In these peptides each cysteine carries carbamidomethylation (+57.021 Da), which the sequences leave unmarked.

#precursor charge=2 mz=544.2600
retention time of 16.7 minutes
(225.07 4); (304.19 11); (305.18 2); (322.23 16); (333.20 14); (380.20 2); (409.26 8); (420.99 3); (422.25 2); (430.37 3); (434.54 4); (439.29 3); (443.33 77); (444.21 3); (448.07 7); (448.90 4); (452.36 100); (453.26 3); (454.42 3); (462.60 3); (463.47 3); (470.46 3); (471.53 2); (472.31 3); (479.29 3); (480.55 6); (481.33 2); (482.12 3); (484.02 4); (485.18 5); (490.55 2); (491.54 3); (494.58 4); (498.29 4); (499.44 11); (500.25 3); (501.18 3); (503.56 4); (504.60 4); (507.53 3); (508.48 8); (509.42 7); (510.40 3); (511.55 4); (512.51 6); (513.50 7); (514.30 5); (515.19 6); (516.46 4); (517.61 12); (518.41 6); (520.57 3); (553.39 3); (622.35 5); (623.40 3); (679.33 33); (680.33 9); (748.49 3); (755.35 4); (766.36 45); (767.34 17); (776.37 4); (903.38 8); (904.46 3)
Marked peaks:
- 333.20: y3 +SAR
- 679.33: y7
- 766.36: y8 +S
- 903.38: y9 +H
- 452.36: y9(2+)
- 322.23: b3 +AIH
- 409.26: b4 +S
- 553.39: b6 +GS
- 755.35: b8 +SD
- 443.33: y9-H2O(2+)
- 304.19: b3-H2O
- 680.33: y7 iso1
- 767.34: y8 iso1
- 904.46: y9 iso1
Candidate peptides:
* AIHSGSSDSAR | near certain
Modifications: none | Formula: C42H70N16O18 | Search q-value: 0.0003 | Protein match: Uncharacterized protein (TCDM_07495, V5DAE9) | Position in protein: 327-337 | Taxon: Trypanosoma cruzi | Precursor neutral mass: 1086.505 Da

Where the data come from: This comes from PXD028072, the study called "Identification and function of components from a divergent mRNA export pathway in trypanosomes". Taxonomy: Trypanosoma cruzi Dm28c. Conditions of this sample: strain: Dm28c; genotype: wild type. Protease used: trypsin. Tandem mass spectra were obtained on LTQ Orbitrap XL ETD. Fragment masses are of low resolution, good to about 0.5 m/z.